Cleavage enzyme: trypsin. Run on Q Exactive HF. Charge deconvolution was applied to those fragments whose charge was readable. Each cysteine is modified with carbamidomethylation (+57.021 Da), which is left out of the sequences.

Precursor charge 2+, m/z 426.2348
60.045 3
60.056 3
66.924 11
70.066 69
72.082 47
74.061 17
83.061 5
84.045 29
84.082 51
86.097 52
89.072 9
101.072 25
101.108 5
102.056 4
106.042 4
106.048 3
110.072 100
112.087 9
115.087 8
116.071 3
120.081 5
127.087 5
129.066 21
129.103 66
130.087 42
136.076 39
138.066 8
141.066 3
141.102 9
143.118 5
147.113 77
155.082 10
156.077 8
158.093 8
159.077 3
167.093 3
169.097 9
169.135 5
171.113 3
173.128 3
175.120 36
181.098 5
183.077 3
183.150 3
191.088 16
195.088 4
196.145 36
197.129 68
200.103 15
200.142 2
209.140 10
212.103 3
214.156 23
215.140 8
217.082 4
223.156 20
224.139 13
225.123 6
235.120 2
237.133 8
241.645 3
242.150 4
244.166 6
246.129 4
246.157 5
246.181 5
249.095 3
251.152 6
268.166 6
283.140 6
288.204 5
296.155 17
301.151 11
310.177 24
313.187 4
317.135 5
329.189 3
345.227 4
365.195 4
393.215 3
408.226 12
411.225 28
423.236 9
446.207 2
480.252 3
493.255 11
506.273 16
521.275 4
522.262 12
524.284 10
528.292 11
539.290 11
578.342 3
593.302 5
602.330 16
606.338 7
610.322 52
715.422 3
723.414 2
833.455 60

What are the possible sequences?
QIAQTYK (almost certain, 99%)

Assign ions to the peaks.
Imm-T	74.061
Imm-Q-17	84.045
Imm-K-17	84.082
Imm-L/I	86.097
a1	101.072
Imm-K	101.108
y1-18	129.103
y1-17	130.087
Imm-Y	136.076
y1	147.113
a2	214.156
b2-18	224.139
b2-17	225.123
b2	242.150
int. AQT-18	283.140
int. AQT	301.151
y2	310.177
b3	313.187
y3-18	393.215
y3	411.225
b4-18	423.236
y4-18	521.275
y4-17	522.262
b5-18	524.284
y4	539.290
y5-17	593.302
y5	610.322
y6	723.414

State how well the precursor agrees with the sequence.
+0.2 ppm, based on a calculated m/z of 426.2347.